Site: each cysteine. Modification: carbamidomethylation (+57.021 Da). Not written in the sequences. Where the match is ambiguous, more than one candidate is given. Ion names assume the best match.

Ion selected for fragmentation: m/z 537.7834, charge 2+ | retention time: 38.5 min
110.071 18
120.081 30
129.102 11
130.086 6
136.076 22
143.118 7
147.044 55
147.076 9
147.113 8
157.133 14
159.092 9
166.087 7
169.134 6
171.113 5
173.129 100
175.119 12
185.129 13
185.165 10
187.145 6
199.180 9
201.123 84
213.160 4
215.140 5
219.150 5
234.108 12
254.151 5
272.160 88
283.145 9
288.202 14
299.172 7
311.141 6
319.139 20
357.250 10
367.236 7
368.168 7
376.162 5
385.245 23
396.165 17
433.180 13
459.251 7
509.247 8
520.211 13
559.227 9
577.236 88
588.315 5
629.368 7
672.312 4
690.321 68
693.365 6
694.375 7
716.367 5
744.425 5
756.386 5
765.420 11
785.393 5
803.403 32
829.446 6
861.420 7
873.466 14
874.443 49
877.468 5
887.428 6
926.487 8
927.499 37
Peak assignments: 319.139 = y(2) +HY, 376.162 = y(3) +G, 433.180 = y(4) +G, 520.211 = y(5) +S, 577.236 = y(6) +G, 690.321 = y(7) +L, 803.403 = y(8) +L, 874.443 = y(9) +A, 201.123 = b(2) +SL, 272.160 = b(3) +A, 385.245 = b(4) +L, 559.227 = y(6)-H2O, 672.312 = y(7)-H2O, 785.393 = y(8)-H2O, 254.151 = b(3)-H2O, 367.236 = b(4)-H2O, 173.129 = a(2), 357.250 = a(4), 143.118 = int. LG-CO, 157.133 = int. LA-CO, 171.113 = int. LG, 185.129 = int. LA, 110.071 = immonium H, 136.076 = immonium Y
Peptide call: SLALLGSGGHY
P(correct): 0.99
Modified residues: none | Monoisotopic mass: 1073.5506 Da | Matched intensity: 63% | Cleavages seen: 8 of 10 | Precursor neutral mass: 1073.552 Da

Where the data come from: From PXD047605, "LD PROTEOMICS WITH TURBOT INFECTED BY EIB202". This one is from Scophthalmus maximus. Experimental condition: material: liver lipid droplets; time: 48 hours post-injection; treatment: PBS injection (control). For digestion, trypsin was used. Fragmentation was carried out by HCD, with Q Exactive HF as the instrument.